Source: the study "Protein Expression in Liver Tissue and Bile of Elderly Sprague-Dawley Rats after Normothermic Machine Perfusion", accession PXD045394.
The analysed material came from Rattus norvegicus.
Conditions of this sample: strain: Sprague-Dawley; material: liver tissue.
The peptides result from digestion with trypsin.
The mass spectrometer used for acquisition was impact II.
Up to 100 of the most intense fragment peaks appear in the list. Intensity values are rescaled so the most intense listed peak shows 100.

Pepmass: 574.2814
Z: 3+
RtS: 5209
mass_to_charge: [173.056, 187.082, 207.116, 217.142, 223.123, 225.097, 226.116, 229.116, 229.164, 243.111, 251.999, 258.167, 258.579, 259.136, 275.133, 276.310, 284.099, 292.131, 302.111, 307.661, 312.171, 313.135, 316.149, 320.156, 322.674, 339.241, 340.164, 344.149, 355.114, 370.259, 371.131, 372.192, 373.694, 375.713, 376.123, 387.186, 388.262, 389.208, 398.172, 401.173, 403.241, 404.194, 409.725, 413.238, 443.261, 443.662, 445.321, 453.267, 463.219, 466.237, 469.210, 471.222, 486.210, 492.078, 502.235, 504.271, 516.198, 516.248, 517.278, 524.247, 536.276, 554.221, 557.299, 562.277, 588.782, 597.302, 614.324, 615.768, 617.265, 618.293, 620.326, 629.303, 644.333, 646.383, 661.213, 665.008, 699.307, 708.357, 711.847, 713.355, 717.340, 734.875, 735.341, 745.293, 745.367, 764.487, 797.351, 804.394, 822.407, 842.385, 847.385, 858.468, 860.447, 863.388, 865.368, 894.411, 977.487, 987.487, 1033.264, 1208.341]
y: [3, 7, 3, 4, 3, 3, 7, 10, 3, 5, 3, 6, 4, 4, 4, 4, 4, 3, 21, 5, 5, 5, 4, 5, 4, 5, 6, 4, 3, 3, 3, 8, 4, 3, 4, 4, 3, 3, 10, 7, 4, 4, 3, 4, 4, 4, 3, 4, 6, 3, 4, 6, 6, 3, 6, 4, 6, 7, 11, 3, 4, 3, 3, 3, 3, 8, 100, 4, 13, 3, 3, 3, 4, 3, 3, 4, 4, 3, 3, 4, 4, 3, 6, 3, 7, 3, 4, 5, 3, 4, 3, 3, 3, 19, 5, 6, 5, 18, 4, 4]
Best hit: DWVSFVEIMPQNQK
Estimated confidence: confident, 99%
Molecular formula: C78H117N19O23S | Calculated monoisotopic mass: 1719.8290 Da | Share of listed intensity explained: 41% | Bond coverage: 8 of 13 | Observed mass: 1719.822 Da | Peptide ends: one end was not made by the enzyme | Order taken from the database: D1-W2, S4-V6, N12-K14
Peak annotations:
389.21  y3
517.28  y4
259.14  y4++
614.32  y5
307.66  y5++
745.37  y6
987.49  y8
302.11  b2
401.17  b3
863.39  b7
372.19  y3-NH3
597.30  y5-NH3
284.10  b2-H2O
617.27  b5-H2O
463.22  int. SFVE
471.22  int. EIMP